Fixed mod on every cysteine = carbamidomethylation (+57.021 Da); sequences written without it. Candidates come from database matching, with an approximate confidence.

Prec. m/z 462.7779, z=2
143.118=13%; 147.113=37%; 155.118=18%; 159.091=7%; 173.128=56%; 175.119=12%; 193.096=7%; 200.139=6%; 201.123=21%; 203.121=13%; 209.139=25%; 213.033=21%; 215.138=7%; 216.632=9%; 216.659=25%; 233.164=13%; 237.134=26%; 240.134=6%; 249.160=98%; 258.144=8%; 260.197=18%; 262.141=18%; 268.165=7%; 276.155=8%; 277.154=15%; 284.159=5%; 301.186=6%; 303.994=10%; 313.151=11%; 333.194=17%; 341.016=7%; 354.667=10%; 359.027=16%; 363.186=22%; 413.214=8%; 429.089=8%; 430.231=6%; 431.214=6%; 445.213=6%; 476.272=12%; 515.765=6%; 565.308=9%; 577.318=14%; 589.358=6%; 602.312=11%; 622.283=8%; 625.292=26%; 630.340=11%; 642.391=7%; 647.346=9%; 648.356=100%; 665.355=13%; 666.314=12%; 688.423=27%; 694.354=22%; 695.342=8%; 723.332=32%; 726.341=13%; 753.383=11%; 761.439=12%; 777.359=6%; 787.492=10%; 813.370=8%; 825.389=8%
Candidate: HVVLSEIK
Conf.: 0.99
Elemental formula: C42H73N11O12 | Theoretical neutral mass: 923.5440 Da | Precursor error: -3.0 ppm | Bond coverage: 6 of 7 | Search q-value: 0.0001 | Protein match: Transcription factor 25 (TCF25, F1MYH7) | Species: Bos taurus | Observed mass: 923.541 Da | Order not shown by the fragments: S5-E6
What each peak is:
143.118=13% = unknown; 147.113=37% = y1; 155.118=18% = unknown; 159.091=7% = unknown; 173.128=56% = unknown; 175.119=12% = unknown; 193.096=7% = unknown; 200.139=6% = unknown; 201.123=21% = unknown; 203.121=13% = unknown; 209.139=25% = a2; 213.033=21% = unknown; 215.138=7% = unknown; 216.632=9% = unknown; 216.659=25% = unknown; 233.164=13% = unknown; 237.134=26% = b2; 240.134=6% = unknown; 249.160=98% = unknown; 258.144=8% = unknown; 260.197=18% = y2; 262.141=18% = unknown; 268.165=7% = unknown; 276.155=8% = unknown; 277.154=15% = unknown; 284.159=5% = unknown; 301.186=6% = unknown; 303.994=10% = unknown; 313.151=11% = unknown; 333.194=17% = unknown; 341.016=7% = unknown; 354.667=10% = unknown; 359.027=16% = unknown; 363.186=22% = unknown; 413.214=8% = unknown; 429.089=8% = unknown; 430.231=6% = unknown; 431.214=6% = unknown; 445.213=6% = unknown; 476.272=12% = y4; 515.765=6% = unknown; 565.308=9% = unknown; 577.318=14% = unknown; 589.358=6% = y5; 602.312=11% = unknown; 622.283=8% = unknown; 625.292=26% = unknown; 630.340=11% = unknown; 642.391=7% = unknown; 647.346=9% = b6-18; 648.356=100% = unknown; 665.355=13% = b6; 666.314=12% = unknown; 688.423=27% = y6; 694.354=22% = unknown; 695.342=8% = unknown; 723.332=32% = unknown; 726.341=13% = unknown; 753.383=11% = unknown; 761.439=12% = unknown; 777.359=6% = unknown; 787.492=10% = y7; 813.370=8% = unknown; 825.389=8% = unknown
Apparently also in the isolation window: YIATITDK, 2+, precursor 462.75. Ions: y2 (262.141), b2 (277.154), y3 (363.186), y5 (577.318), y6 (648.356), y7 (761.439)

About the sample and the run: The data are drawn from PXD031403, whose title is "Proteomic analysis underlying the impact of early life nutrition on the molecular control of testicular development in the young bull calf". The analysed material came from Bos taurus. Recorded for this sample: material: testes parenchyma. Enzymatic digestion was performed using trypsin. The peptide ions were fragmented by HCD; the mass spectrometer was Q Exactive.